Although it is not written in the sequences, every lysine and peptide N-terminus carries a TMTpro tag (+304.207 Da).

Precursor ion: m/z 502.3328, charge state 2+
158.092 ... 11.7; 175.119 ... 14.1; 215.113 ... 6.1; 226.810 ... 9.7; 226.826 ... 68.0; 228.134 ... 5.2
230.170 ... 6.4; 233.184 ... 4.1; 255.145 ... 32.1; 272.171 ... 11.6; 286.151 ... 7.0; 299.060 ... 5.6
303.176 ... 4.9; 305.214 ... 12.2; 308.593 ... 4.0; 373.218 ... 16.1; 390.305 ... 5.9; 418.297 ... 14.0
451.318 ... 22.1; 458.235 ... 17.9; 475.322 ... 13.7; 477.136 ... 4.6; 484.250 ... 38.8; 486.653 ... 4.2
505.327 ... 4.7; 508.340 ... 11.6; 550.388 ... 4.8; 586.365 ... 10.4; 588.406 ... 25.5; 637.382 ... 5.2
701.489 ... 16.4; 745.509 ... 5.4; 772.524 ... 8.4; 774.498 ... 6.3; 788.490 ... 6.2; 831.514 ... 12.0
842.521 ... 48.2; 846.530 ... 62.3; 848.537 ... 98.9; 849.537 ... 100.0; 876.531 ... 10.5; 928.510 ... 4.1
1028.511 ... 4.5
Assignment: IGLLAGR
Confidence: 98%
Mods: only the fixed ones | Theoretical neutral mass: 1002.6511 Da | Share of listed intensity explained: 19% | Neutral mass: 1002.651 Da
Explained peaks:
158.092 ... 11.7 "y1-NH3"; 175.119 ... 14.1 "y1"; 215.113 ... 6.1 "y2-NH3"; 226.810 ... 9.7 "unassigned"; 226.826 ... 68.0 "unassigned"; 228.134 ... 5.2 "unassigned"
230.170 ... 6.4 "unassigned"; 233.184 ... 4.1 "unassigned"; 255.145 ... 32.1 "unassigned"; 272.171 ... 11.6 "unassigned"; 286.151 ... 7.0 "y3-NH3"; 299.060 ... 5.6 "unassigned"
303.176 ... 4.9 "y3"; 305.214 ... 12.2 "cleaved tag"; 308.593 ... 4.0 "unassigned"; 373.218 ... 16.1 "unassigned"; 390.305 ... 5.9 "a1"; 418.297 ... 14.0 "b1"
451.318 ... 22.1 "unassigned"; 458.235 ... 17.9 "unassigned"; 475.322 ... 13.7 "b2"; 477.136 ... 4.6 "unassigned"; 484.250 ... 38.8 "unassigned"; 486.653 ... 4.2 "unassigned"
505.327 ... 4.7 "unassigned"; 508.340 ... 11.6 "unassigned"; 550.388 ... 4.8 "unassigned"; 586.365 ... 10.4 "y6"; 588.406 ... 25.5 "b3"; 637.382 ... 5.2 "unassigned"
701.489 ... 16.4 "b4"; 745.509 ... 5.4 "unassigned"; 772.524 ... 8.4 "b5"; 774.498 ... 6.3 "unassigned"; 788.490 ... 6.2 "unassigned"; 831.514 ... 12.0 "unassigned"
842.521 ... 48.2 "unassigned"; 846.530 ... 62.3 "unassigned"; 848.537 ... 98.9 "unassigned"; 849.537 ... 100.0 "unassigned"; 876.531 ... 10.5 "unassigned"; 928.510 ... 4.1 "unassigned"
1028.511 ... 4.5 "unassigned"

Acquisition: Proteolysis: trypsin. The data come from Orbitrap Fusion Lumos.